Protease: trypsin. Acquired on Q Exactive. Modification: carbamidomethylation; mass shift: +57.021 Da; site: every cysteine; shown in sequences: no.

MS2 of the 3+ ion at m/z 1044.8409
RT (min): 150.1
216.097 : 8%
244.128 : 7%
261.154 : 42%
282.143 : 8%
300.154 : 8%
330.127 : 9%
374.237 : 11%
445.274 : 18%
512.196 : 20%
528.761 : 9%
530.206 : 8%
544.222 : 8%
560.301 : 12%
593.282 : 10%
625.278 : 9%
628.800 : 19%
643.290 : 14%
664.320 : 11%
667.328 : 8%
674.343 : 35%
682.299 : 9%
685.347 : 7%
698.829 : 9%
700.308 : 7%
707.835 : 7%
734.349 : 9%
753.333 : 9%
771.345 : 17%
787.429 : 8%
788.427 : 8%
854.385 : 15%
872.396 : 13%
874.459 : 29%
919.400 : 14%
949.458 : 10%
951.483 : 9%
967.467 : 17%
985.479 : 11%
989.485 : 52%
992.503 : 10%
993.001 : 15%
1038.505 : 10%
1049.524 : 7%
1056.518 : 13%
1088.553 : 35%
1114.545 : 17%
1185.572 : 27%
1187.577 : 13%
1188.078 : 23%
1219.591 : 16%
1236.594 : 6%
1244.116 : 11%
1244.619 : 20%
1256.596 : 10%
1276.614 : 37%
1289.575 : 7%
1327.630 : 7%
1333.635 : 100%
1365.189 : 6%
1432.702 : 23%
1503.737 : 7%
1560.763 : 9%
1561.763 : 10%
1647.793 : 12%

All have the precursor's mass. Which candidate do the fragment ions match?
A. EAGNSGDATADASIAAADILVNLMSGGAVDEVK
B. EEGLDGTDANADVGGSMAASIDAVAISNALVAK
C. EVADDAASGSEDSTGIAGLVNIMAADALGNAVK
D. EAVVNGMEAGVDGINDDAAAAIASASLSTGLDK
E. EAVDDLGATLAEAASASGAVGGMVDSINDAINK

The answer is E. b and y ions with a match: 1 for A, 1 for B, 4 for C, 2 for D and 27 for E.

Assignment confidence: confident, 99%
Identified fragments: y2 +NK at 261.154, y3 +I at 374.237, y4 +A at 445.274, y5 +D at 560.301, y6 +N at 674.343, y7 +I at 787.429, y8 +S at 874.459, y9 +D at 989.485, y10 +V at 1088.553, y11 +M at 1219.591, y12 +G at 1276.614, y13 +G at 1333.635, y13++ at 667.328, y14 +V at 1432.702, y15 +A at 1503.737, y16 +G at 1560.763, y17 +S at 1647.793, b3 +EAV at 300.154, b5 +DD at 530.206, b6 +L at 643.290, b7 +G at 700.308, b8 +A at 771.345, b9 +T at 872.396, b10 +L at 985.479, b11 +A at 1056.518, b13 +EA at 1256.596, b14 +A at 1327.630, y2-NH3 at 244.128, y27-H2O++ at 1236.594, b3-H2O at 282.143, b5-H2O at 512.196, b6-H2O at 625.278, b7-H2O at 682.299, b8-H2O at 753.333, b9-H2O at 854.385, b10-H2O at 967.467, b11-H2O at 1038.505, int(ASG) at 216.097, int(VDD) at 330.127, y16 isotope at 1561.763